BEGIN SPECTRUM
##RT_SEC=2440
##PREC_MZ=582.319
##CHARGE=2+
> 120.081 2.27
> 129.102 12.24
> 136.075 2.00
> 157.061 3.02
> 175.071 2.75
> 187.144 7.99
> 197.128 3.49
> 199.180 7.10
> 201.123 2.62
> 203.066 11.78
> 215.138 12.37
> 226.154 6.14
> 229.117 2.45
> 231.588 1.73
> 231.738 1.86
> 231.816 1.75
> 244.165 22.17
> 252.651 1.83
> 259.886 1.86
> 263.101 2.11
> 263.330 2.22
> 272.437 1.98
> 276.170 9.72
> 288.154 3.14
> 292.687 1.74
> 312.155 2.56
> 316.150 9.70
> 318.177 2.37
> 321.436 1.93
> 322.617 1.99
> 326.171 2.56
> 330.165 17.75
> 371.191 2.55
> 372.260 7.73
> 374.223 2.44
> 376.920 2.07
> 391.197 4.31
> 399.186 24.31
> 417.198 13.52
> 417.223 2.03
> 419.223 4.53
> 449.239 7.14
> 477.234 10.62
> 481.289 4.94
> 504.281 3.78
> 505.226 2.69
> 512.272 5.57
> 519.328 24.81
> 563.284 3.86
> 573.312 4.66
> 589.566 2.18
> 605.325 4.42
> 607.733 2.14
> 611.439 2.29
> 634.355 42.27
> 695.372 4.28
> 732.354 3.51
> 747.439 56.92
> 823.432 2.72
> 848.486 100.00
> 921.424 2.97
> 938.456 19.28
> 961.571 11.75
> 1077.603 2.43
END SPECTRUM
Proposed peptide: SDITIDFKPK - secure
Formula: C53H86N12O17
Bonds covered: 7 of 9
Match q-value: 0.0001
Species: Staphylococcus aureus
Residues the ladder does not order: S1-D2, P9-K10
Peaks accounted for: 244.165 (y2 +PK); 372.260 (y3 +K); 519.328 (y4 +F); 634.355 (y5 +D); 747.439 (y6 +I); 374.223 (y6++); 848.486 (y7 +T); 961.571 (y8 +I); 481.289 (y8++); 203.066 (b2 +SD); 316.150 (b3 +I); 417.198 (b4 +T); 129.102 (y1-H2O); 226.154 (y2-H2O); 399.186 (b4-H2O); 512.272 (b5-H2O); 175.071 (a2); 288.154 (a3); 573.312 (prec-H2O++); 187.144 (int IT-CO); 197.128 (int IT-H2O); 201.123 (int DI-CO); 215.138 (int IT); 229.117 (int DI); 263.101 (int DF); 276.170 (int FK); 312.155 (int DIT-H2O); 330.165 (int DIT); 391.197 (int DFK); 477.234 (int TIDF); 504.281 (int IDFK); 120.081 (imm F)

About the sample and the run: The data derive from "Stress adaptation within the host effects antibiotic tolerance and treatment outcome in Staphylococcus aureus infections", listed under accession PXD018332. Species: Staphylococcus aureus. Sample conditions: extract: insoluble protein fraction, trypsin digest. Peptides were produced with trypsin as the protease. Spectrometer: Q Exactive.